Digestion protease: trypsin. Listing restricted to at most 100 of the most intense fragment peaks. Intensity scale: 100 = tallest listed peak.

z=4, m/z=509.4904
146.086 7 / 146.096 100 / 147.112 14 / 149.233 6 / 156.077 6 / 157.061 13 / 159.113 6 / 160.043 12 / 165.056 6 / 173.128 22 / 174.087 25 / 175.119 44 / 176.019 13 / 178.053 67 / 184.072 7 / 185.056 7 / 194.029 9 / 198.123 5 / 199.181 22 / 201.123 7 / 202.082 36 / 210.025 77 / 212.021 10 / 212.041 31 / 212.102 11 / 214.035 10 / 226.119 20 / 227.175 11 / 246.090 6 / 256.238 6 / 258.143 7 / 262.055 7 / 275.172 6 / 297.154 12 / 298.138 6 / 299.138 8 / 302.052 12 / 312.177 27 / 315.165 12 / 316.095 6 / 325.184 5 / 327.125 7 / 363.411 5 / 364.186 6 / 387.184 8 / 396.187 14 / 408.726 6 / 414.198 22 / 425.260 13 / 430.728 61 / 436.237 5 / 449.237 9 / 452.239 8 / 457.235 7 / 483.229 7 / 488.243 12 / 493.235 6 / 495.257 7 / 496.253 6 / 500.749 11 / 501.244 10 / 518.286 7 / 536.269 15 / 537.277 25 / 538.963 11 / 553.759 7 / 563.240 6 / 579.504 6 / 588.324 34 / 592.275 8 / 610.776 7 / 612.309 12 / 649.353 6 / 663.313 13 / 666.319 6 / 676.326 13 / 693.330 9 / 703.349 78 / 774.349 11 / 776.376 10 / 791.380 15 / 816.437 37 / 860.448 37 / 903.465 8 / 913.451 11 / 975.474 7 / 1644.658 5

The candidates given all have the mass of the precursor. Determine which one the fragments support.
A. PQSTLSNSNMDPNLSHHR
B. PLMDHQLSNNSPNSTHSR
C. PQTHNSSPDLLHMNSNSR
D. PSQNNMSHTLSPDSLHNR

Option: A; peptide: PQSTLSNSNMDPNLSHHR.

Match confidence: 99%
Explained peaks:
175.119,y_1
198.123,a_2
226.119,b_2
297.154,int LSN-H2O
312.177,y_2
315.165,int LSN
325.184,y_5++
396.187,b_4-H2O
414.198,b_4
430.728,y_7++
449.237,y_3
488.243,y_8++
536.269,y_4
553.759,y_9++
649.353,y_5
860.448,y_7
975.474,y_8